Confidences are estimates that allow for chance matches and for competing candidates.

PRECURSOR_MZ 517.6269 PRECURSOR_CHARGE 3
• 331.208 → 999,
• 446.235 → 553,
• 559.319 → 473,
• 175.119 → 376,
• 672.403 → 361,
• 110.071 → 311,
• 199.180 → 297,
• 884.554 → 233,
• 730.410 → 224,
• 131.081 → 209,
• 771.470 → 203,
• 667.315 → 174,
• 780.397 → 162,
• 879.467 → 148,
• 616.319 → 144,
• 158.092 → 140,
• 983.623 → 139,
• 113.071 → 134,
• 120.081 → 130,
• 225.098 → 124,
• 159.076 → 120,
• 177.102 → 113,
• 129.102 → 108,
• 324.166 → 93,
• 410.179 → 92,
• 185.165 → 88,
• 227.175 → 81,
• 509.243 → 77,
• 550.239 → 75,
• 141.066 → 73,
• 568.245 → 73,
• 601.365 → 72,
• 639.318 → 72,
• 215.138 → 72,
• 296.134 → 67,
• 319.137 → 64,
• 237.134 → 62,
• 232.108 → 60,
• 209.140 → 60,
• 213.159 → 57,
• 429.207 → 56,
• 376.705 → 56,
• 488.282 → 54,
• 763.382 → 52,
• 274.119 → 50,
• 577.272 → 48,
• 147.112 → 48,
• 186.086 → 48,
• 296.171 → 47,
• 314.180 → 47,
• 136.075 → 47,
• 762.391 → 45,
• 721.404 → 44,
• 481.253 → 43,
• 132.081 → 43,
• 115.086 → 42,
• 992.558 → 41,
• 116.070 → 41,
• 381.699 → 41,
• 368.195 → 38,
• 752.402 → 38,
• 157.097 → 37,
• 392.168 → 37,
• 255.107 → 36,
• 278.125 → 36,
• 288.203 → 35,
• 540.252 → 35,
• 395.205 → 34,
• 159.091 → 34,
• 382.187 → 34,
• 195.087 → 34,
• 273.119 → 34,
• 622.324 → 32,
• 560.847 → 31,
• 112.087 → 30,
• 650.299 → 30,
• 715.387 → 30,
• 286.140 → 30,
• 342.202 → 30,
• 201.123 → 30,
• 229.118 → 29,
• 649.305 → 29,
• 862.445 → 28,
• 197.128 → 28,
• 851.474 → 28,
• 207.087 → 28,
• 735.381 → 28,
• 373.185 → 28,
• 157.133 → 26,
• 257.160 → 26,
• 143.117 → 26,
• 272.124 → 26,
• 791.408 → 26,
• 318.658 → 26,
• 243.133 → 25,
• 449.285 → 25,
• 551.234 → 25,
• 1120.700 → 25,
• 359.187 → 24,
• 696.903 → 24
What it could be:
- GTNASHVLVLIDGVR (prob. 99%)
Modifications: none
Molecular formula: C67H115N21O21
Monoisotopic mass: 1549.8576 Da
Precursor error: +0.8 ppm
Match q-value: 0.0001
Taxon: Escherichia coli
Order not fixed by the main ion series: G1-T2, A4-S5, G13-V14
Identified fragments:
y1	175.119
y3	331.208
y4	446.235
y5	559.319
y6	672.403
y7	771.470
y8	884.554
y9	983.623
y10 2+	560.847
y13 2+	696.903
b2	159.076
b3	273.119
b6	568.245
b7	667.315
b8	780.397
b9	879.467
b10	992.558
y1-NH3	158.092
y2-NH3	257.160
y3-NH3	314.180
y4-NH3	429.207
b2-H2O	141.066
b3-H2O	255.107
b6-H2O	550.239
b7-H2O	649.305
b8-H2O	762.391
b8-H2O 2+	381.699
b8-NH3 2+	382.187
b9-NH3	862.445
a2	131.081
a6	540.252
a7	639.318
a8	752.402
a9	851.474
int. GV-CO	129.102
int. GV	157.097
int. VL-CO	185.165
int. NA	186.086
int. LI-CO	199.180
int. ID-CO	201.123
int. SH-H2O	207.087
int. HV-CO	209.140
int. VL	213.159
int. SH	225.098
int. LI	227.175
int. ID	229.118
int. HV	237.134
int. DGV	272.124
int. ASH-H2O	278.125
int. IDG	286.140
int. ASH	296.134
int. SHV	324.166
int. LID	342.202
int. ASHV	395.205
int. NASH	410.179
int. HVLV	449.285
Imm-H	110.071
Imm-R-NH3	112.087

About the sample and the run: Sample origin: Escherichia coli. Digestion of the proteins employed trypsin. Spectra were recorded on Q Exactive using HCD fragmentation.